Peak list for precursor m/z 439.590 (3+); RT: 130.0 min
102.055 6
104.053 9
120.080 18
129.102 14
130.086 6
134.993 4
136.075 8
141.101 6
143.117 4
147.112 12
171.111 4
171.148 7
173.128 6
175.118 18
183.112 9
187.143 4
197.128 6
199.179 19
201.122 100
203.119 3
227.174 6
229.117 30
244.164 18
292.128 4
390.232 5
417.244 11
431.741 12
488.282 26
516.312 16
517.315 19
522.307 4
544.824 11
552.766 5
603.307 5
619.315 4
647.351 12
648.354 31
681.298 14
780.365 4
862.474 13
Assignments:
- 147.112: y1
- 244.164: y2
- 862.474: y7
- 431.741: y7^2+
- 488.282: y8^2+
- 544.824: y9^2+
- 229.117: b2
- 129.102: y1-H2O
- 130.086: y1-NH3
- 201.122: a2
- 143.117: internal LG-CO
- 171.111: internal LG
- 199.179: internal LI-CO
- 227.174: internal LI
- 136.075: imm. Y
Shortlist:
1. DLILGNK[+57.0215]VYPK 70%

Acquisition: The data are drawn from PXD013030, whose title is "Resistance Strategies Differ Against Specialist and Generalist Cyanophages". The sample: organism: Synechococcus; treatment: cyanophage infection. Digestion was done with trypsin. Note that the data were acquired on Q Exactive with HCD fragmentation.